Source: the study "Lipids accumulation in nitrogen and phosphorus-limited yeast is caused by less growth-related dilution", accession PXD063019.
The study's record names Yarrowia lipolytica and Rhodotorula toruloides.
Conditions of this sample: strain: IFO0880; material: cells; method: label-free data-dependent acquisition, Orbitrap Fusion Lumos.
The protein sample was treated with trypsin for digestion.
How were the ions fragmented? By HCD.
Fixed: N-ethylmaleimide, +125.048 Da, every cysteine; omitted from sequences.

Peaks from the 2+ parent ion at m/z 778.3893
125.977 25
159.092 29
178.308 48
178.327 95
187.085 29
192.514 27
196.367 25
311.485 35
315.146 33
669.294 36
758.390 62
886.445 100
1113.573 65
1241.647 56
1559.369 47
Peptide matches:
#1 WQQQVQAQQQQR (confidence 90%)
Theoretical neutral mass: 1554.7651 Da | Precursor mass error: -0.7 ppm | Matched intensity: 48% | Bond coverage: 4 of 11 | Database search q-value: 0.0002 | Measured neutral mass: 1554.764 Da | Order not fixed by the main ion series: W1-Q2, Q4-V5, A7-R12
Assigned peaks: y6 (758.390); y7 (886.445); y9 (1113.573); y10 (1241.647); b2 (315.146); W immonium (159.092)